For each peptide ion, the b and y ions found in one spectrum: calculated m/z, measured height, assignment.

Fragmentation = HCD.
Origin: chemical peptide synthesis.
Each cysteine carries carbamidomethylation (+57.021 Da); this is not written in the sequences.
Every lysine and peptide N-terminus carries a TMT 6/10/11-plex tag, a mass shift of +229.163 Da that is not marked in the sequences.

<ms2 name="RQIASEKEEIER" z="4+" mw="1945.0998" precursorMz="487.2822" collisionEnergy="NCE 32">
<peaks>
<pt peak_mz="591.337" int="999" annotation="b11+++"/>
<pt peak_mz="510.628" int="959" annotation="b9+++"/>
<pt peak_mz="175.119" int="679" annotation="y1"/>
<pt peak_mz="624.835" int="529" annotation="y8++"/>
<pt peak_mz="548.322" int="360" annotation="b10+++"/>
<pt peak_mz="660.354" int="340" annotation="y9++"/>
<pt peak_mz="467.614" int="290" annotation="b8+++"/>
<pt peak_mz="516.798" int="180" annotation="y6++"/>
<pt peak_mz="193.639" int="170" annotation="b1++"/>
<pt peak_mz="257.669" int="150" annotation="b2++"/>
<pt peak_mz="417.246" int="150" annotation="y3"/>
<pt peak_mz="716.896" int="130" annotation="y10++"/>
<pt peak_mz="581.319" int="120" annotation="y7++"/>
<pt peak_mz="546.288" int="100" annotation="y4"/>
<pt peak_mz="457.766" int="90" annotation="b6++"/>
<pt peak_mz="349.729" int="70" annotation="b4++"/>
<pt peak_mz="386.271" int="70" annotation="b1"/>
<pt peak_mz="424.599" int="70" annotation="b7+++"/>
<pt peak_mz="780.925" int="60" annotation="y11++"/>
<pt peak_mz="314.211" int="50" annotation="b3++"/>
<pt peak_mz="675.331" int="50" annotation="y5"/>
<pt peak_mz="765.438" int="50" annotation="b9++"/>
<pt peak_mz="304.162" int="30" annotation="y2"/>
<pt peak_mz="393.245" int="30" annotation="b5++"/>
<pt peak_mz="700.917" int="10" annotation="b8++"/>
<pt peak_mz="821.980" int="10" annotation="b10++"/>
</peaks>
</ms2>

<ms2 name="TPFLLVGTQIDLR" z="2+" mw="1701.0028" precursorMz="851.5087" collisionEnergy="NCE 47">
<peaks>
<pt peak_mz="288.203" int="999" annotation="y2"/>
<pt peak_mz="175.119" int="470" annotation="y1"/>
<pt peak_mz="331.218" int="340" annotation="b1"/>
<pt peak_mz="688.423" int="240" annotation="b4"/>
<pt peak_mz="575.339" int="190" annotation="b3"/>
<pt peak_mz="801.507" int="120" annotation="b5"/>
<pt peak_mz="901.510" int="50" annotation="y8"/>
<pt peak_mz="1014.594" int="50" annotation="y9"/>
<pt peak_mz="802.442" int="40" annotation="y7"/>
<pt peak_mz="1371.799" int="40" annotation="y12"/>
<pt peak_mz="403.230" int="30" annotation="y3"/>
<pt peak_mz="644.373" int="30" annotation="y5"/>
<pt peak_mz="1127.678" int="30" annotation="y10"/>
<pt peak_mz="900.576" int="20" annotation="b6"/>
<pt peak_mz="428.271" int="10" annotation="b2"/>
<pt peak_mz="516.314" int="10" annotation="y4"/>
<pt peak_mz="745.420" int="10" annotation="y6"/>
<pt peak_mz="957.597" int="10" annotation="b7"/>
</peaks>
</ms2>

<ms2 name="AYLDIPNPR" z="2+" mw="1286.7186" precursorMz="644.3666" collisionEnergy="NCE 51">
<peaks>
<pt peak_mz="692.382" int="999" annotation="b4"/>
<pt peak_mz="301.207" int="639" annotation="b1"/>
<pt peak_mz="464.271" int="480" annotation="b2"/>
<pt peak_mz="175.119" int="370" annotation="y1"/>
<pt peak_mz="272.172" int="350" annotation="y2"/>
<pt peak_mz="596.352" int="280" annotation="y5"/>
<pt peak_mz="483.267" int="210" annotation="y4"/>
<pt peak_mz="577.355" int="180" annotation="b3"/>
<pt peak_mz="386.215" int="30" annotation="y3"/>
<pt peak_mz="805.466" int="20" annotation="b5"/>
</peaks>
</ms2>

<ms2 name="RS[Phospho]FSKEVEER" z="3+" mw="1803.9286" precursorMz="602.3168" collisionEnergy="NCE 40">
<peaks>
<pt peak_mz="175.119" int="999" annotation="y1"/>
<pt peak_mz="304.162" int="749" annotation="y2"/>
<pt peak_mz="386.271" int="210" annotation="b1"/>
<pt peak_mz="553.306" int="180" annotation="y7++"/>
<pt peak_mz="626.840" int="160" annotation="y8++"/>
<pt peak_mz="532.273" int="130" annotation="y4"/>
<pt peak_mz="509.790" int="50" annotation="y6++"/>
<pt peak_mz="193.639" int="40" annotation="b1++"/>
<pt peak_mz="433.204" int="30" annotation="y3"/>
<pt peak_mz="751.394" int="30" annotation="b8++"/>
<pt peak_mz="1018.573" int="30" annotation="y6"/>
<pt peak_mz="277.138" int="20" annotation="b2++"/>
</peaks>
</ms2>

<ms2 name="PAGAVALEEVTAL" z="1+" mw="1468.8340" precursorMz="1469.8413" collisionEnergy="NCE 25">
<peaks>
<pt peak_mz="1166.662" int="999" annotation="b10"/>
<pt peak_mz="1267.710" int="519" annotation="b11"/>
<pt peak_mz="1338.747" int="500" annotation="b12"/>
<pt peak_mz="1067.593" int="480" annotation="b9"/>
<pt peak_mz="938.551" int="340" annotation="b8"/>
<pt peak_mz="625.387" int="330" annotation="b5"/>
<pt peak_mz="809.508" int="270" annotation="b7"/>
<pt peak_mz="696.424" int="250" annotation="b6"/>
<pt peak_mz="526.319" int="110" annotation="b4"/>
<pt peak_mz="398.260" int="70" annotation="b2"/>
</peaks>
</ms2>

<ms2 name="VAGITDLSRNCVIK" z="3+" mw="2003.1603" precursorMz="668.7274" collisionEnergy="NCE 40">
<peaks>
<pt peak_mz="376.276" int="999" annotation="y1"/>
<pt peak_mz="786.456" int="799" annotation="b6"/>
<pt peak_mz="609.863" int="777" annotation="y8++"/>
<pt peak_mz="489.360" int="522" annotation="y2"/>
<pt peak_mz="329.239" int="511" annotation="b1"/>
<pt peak_mz="457.297" int="400" annotation="b3"/>
<pt peak_mz="838.472" int="333" annotation="y13++"/>
<pt peak_mz="570.381" int="266" annotation="b4"/>
<pt peak_mz="400.276" int="244" annotation="b2"/>
<pt peak_mz="862.502" int="200" annotation="y5"/>
<pt peak_mz="588.428" int="189" annotation="y3"/>
<pt peak_mz="748.459" int="155" annotation="y4"/>
<pt peak_mz="671.429" int="133" annotation="b5"/>
<pt peak_mz="899.540" int="133" annotation="b7"/>
<pt peak_mz="802.953" int="111" annotation="y12++"/>
<pt peak_mz="814.953" int="100" annotation="b13++"/>
<pt peak_mz="571.840" int="67" annotation="b9++"/>
<pt peak_mz="717.900" int="67" annotation="y10++"/>
<pt peak_mz="758.411" int="67" annotation="b12++"/>
<pt peak_mz="553.321" int="44" annotation="y7++"/>
<pt peak_mz="1434.794" int="44" annotation="y10"/>
<pt peak_mz="1675.936" int="44" annotation="y13"/>
<pt peak_mz="667.377" int="33" annotation="y9++"/>
<pt peak_mz="774.443" int="33" annotation="y11++"/>
<pt peak_mz="1256.716" int="33" annotation="b10"/>
<pt peak_mz="1333.746" int="33" annotation="y9"/>
<pt peak_mz="628.862" int="22" annotation="b10++"/>
<pt peak_mz="1142.673" int="22" annotation="b9"/>
<pt peak_mz="1218.719" int="22" annotation="y8"/>
<pt peak_mz="1604.899" int="11" annotation="y12"/>
</peaks>
</ms2>

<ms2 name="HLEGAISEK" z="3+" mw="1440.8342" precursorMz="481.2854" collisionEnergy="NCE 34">
<peaks>
<pt peak_mz="592.350" int="999" annotation="y3"/>
<pt peak_mz="333.692" int="739" annotation="b4++"/>
<pt peak_mz="737.414" int="559" annotation="b5"/>
<pt peak_mz="376.276" int="370" annotation="y1"/>
<pt peak_mz="369.211" int="300" annotation="b5++"/>
<pt peak_mz="505.318" int="290" annotation="y2"/>
<pt peak_mz="367.229" int="260" annotation="b1"/>
<pt peak_mz="666.377" int="210" annotation="b4"/>
<pt peak_mz="305.182" int="110" annotation="b3++"/>
<pt peak_mz="705.434" int="110" annotation="y4"/>
<pt peak_mz="480.313" int="90" annotation="b2"/>
<pt peak_mz="609.356" int="80" annotation="b3"/>
<pt peak_mz="833.493" int="40" annotation="y6"/>
<pt peak_mz="240.660" int="30" annotation="b2++"/>
<pt peak_mz="850.498" int="30" annotation="b6"/>
<pt peak_mz="296.679" int="20" annotation="y3++"/>
<pt peak_mz="469.269" int="20" annotation="b7++"/>
<pt peak_mz="425.753" int="10" annotation="b6++"/>
<pt peak_mz="776.472" int="10" annotation="y5"/>
</peaks>
</ms2>

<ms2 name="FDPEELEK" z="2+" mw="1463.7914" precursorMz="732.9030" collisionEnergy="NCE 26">
<peaks>
<pt peak_mz="492.266" int="999" annotation="b2"/>
<pt peak_mz="973.540" int="919" annotation="y6"/>
<pt peak_mz="376.276" int="120" annotation="y1"/>
<pt peak_mz="377.239" int="100" annotation="b1"/>
<pt peak_mz="1088.567" int="100" annotation="y7"/>
<pt peak_mz="1089.530" int="100" annotation="b7"/>
<pt peak_mz="618.402" int="70" annotation="y3"/>
<pt peak_mz="847.404" int="60" annotation="b5"/>
<pt peak_mz="505.318" int="50" annotation="y2"/>
<pt peak_mz="718.361" int="50" annotation="b4"/>
<pt peak_mz="747.445" int="50" annotation="y4"/>
<pt peak_mz="960.488" int="30" annotation="b6"/>
<pt peak_mz="589.318" int="10" annotation="b3"/>
<pt peak_mz="876.488" int="10" annotation="y5"/>
</peaks>
</ms2>

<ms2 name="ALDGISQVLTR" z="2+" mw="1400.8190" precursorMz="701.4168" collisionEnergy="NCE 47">
<peaks>
<pt peak_mz="175.119" int="999" annotation="y1"/>
<pt peak_mz="586.340" int="999" annotation="b4"/>
<pt peak_mz="301.207" int="829" annotation="b1"/>
<pt peak_mz="529.318" int="769" annotation="b3"/>
<pt peak_mz="873.515" int="519" annotation="y8"/>
<pt peak_mz="699.424" int="410" annotation="b5"/>
<pt peak_mz="414.291" int="280" annotation="b2"/>
<pt peak_mz="786.456" int="240" annotation="b6"/>
<pt peak_mz="276.167" int="210" annotation="y2"/>
<pt peak_mz="914.514" int="180" annotation="b7"/>
<pt peak_mz="389.251" int="140" annotation="y3"/>
<pt peak_mz="488.319" int="120" annotation="y4"/>
<pt peak_mz="703.410" int="70" annotation="y6"/>
<pt peak_mz="616.378" int="50" annotation="y5"/>
<pt peak_mz="988.542" int="50" annotation="y9"/>
<pt peak_mz="1013.583" int="30" annotation="b8"/>
<pt peak_mz="1101.626" int="20" annotation="y10"/>
</peaks>
</ms2>

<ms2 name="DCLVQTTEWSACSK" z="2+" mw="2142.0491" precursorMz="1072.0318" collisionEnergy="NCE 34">
<peaks>
<pt peak_mz="717.380" int="999" annotation="b4"/>
<pt peak_mz="618.312" int="849" annotation="b3"/>
<pt peak_mz="345.197" int="599" annotation="b1"/>
<pt peak_mz="781.408" int="599" annotation="y5"/>
<pt peak_mz="845.439" int="599" annotation="b5"/>
<pt peak_mz="505.228" int="549" annotation="b2"/>
<pt peak_mz="376.276" int="450" annotation="y1"/>
<pt peak_mz="623.338" int="450" annotation="y3"/>
<pt peak_mz="967.487" int="450" annotation="y6"/>
<pt peak_mz="463.308" int="400" annotation="y2"/>
<pt peak_mz="694.376" int="350" annotation="y4"/>
<pt peak_mz="1176.577" int="300" annotation="b8"/>
<pt peak_mz="946.487" int="250" annotation="b6"/>
<pt peak_mz="1197.577" int="250" annotation="y8"/>
<pt peak_mz="1298.625" int="250" annotation="y9"/>
<pt peak_mz="1096.529" int="200" annotation="y7"/>
<pt peak_mz="1426.683" int="200" annotation="y10"/>
<pt peak_mz="1047.534" int="150" annotation="b7"/>
<pt peak_mz="1362.656" int="100" annotation="b9"/>
<pt peak_mz="1525.752" int="100" annotation="y11"/>
</peaks>
</ms2>

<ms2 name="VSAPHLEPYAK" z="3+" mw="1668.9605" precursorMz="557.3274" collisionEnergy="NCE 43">
<peaks>
<pt peak_mz="487.308" int="999" annotation="b3"/>
<pt peak_mz="707.429" int="310" annotation="y4"/>
<pt peak_mz="361.213" int="290" annotation="b5++"/>
<pt peak_mz="584.361" int="250" annotation="b4"/>
<pt peak_mz="447.313" int="220" annotation="y2"/>
<pt peak_mz="376.276" int="190" annotation="y1"/>
<pt peak_mz="610.376" int="140" annotation="y3"/>
<pt peak_mz="416.271" int="130" annotation="b2"/>
<pt peak_mz="721.419" int="90" annotation="b5"/>
<pt peak_mz="329.239" int="50" annotation="b1"/>
<pt peak_mz="836.472" int="30" annotation="y5"/>
<pt peak_mz="354.218" int="20" annotation="y4++"/>
<pt peak_mz="417.755" int="20" annotation="b6++"/>
<pt peak_mz="949.556" int="10" annotation="y6"/>
</peaks>
</ms2>

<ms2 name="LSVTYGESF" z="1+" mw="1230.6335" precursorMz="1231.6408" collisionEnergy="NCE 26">
<peaks>
<pt peak_mz="979.530" int="999" annotation="b7"/>
<pt peak_mz="630.402" int="659" annotation="b4"/>
<pt peak_mz="793.466" int="589" annotation="b5"/>
<pt peak_mz="1066.562" int="579" annotation="b8"/>
<pt peak_mz="529.355" int="559" annotation="b3"/>
<pt peak_mz="850.487" int="320" annotation="b6"/>
<pt peak_mz="430.286" int="230" annotation="b2"/>
<pt peak_mz="343.254" int="190" annotation="b1"/>
<pt peak_mz="703.293" int="40" annotation="y6"/>
<pt peak_mz="602.246" int="20" annotation="y5"/>
<pt peak_mz="889.394" int="20" annotation="y8"/>
<pt peak_mz="253.118" int="10" annotation="y2"/>
</peaks>
</ms2>

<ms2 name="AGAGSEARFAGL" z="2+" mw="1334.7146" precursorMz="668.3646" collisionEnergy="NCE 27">
<peaks>
<pt peak_mz="702.362" int="999" annotation="b6"/>
<pt peak_mz="634.367" int="989" annotation="y6"/>
<pt peak_mz="465.254" int="480" annotation="b8++"/>
<pt peak_mz="301.207" int="380" annotation="b1"/>
<pt peak_mz="574.307" int="280" annotation="b10++"/>
<pt peak_mz="1035.522" int="230" annotation="y11"/>
<pt peak_mz="429.266" int="180" annotation="b3"/>
<pt peak_mz="602.817" int="180" annotation="b11++"/>
<pt peak_mz="538.788" int="170" annotation="b9++"/>
<pt peak_mz="358.229" int="120" annotation="b2"/>
<pt peak_mz="189.123" int="80" annotation="y2"/>
<pt peak_mz="573.319" int="80" annotation="b5"/>
<pt peak_mz="907.463" int="80" annotation="y9"/>
<pt peak_mz="260.160" int="70" annotation="y3"/>
<pt peak_mz="407.229" int="70" annotation="y4"/>
<pt peak_mz="486.287" int="70" annotation="b4"/>
<pt peak_mz="773.399" int="70" annotation="b7"/>
<pt peak_mz="563.330" int="50" annotation="y5"/>
<pt peak_mz="132.102" int="40" annotation="y1"/>
</peaks>
</ms2>

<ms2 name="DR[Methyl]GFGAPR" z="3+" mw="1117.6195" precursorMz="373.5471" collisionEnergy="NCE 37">
<peaks>
<pt peak_mz="345.197" int="999" annotation="b1"/>
<pt peak_mz="400.230" int="999" annotation="y4"/>
<pt peak_mz="175.119" int="769" annotation="y1"/>
<pt peak_mz="172.108" int="619" annotation="y3++"/>
<pt peak_mz="272.172" int="480" annotation="y2"/>
<pt peak_mz="387.722" int="330" annotation="y7++"/>
<pt peak_mz="388.716" int="330" annotation="b5++"/>
<pt peak_mz="302.664" int="300" annotation="y6++"/>
<pt peak_mz="604.320" int="300" annotation="y6"/>
<pt peak_mz="424.235" int="270" annotation="b6++"/>
<pt peak_mz="258.161" int="160" annotation="b2++"/>
<pt peak_mz="343.209" int="160" annotation="y3"/>
<pt peak_mz="547.299" int="130" annotation="y5"/>
<pt peak_mz="136.589" int="70" annotation="y2++"/>
<pt peak_mz="776.425" int="40" annotation="b5"/>
<pt peak_mz="286.671" int="30" annotation="b3++"/>
</peaks>
</ms2>